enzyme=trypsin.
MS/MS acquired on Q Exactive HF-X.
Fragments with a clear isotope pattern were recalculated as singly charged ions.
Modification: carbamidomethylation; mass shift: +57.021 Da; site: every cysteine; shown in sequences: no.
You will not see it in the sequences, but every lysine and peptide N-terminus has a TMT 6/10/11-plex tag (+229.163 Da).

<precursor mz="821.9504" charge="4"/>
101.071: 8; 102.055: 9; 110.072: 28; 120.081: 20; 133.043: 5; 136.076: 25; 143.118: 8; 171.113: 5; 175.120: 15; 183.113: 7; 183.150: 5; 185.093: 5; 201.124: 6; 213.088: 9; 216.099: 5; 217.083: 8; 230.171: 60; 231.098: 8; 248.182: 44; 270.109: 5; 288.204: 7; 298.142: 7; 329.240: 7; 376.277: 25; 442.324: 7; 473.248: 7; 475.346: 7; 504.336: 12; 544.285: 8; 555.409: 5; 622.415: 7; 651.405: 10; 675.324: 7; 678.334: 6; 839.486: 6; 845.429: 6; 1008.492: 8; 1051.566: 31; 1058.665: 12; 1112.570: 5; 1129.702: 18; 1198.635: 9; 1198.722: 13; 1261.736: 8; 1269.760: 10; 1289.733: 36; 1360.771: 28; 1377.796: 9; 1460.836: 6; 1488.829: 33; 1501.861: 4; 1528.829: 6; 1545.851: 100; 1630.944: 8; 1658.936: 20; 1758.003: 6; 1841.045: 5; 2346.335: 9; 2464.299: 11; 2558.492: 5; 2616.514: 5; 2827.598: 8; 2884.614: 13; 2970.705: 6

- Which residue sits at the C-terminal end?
  K, lysine.

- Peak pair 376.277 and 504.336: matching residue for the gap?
  Spacing 128.059 -> glutamine (Q), residue mass 128.059.

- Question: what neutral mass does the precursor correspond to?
  Neutral mass = 4 × (m/z − 1.00728) = 3283.772 Da.

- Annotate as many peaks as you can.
  imm. Q 101.071; imm. E 102.055; imm. F 120.081; imm. C(cam) 133.043; internal GL-CO 143.118; internal GL 171.113; internal VT-H2O 183.113; internal PD-CO 185.093; internal VT 201.124; internal PD 213.088; tag ion 230.171; internal TE 231.098; y1 376.277; y2 504.336; y3 651.405; y5 839.486; y7 1051.566; b6 1058.665; b7 1129.702; y8 1198.635; a8 1261.736; b8 1289.733; b9 1360.771; a10 1460.836; b10 1488.829; b11-NH3 1528.829; b11 1545.851; a12 1630.944; b12 1658.936; b13 1758.003; b14-H2O 1841.045

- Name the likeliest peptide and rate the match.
  KLTAGEACAQGLVTEVFPDSTFQK, 0.99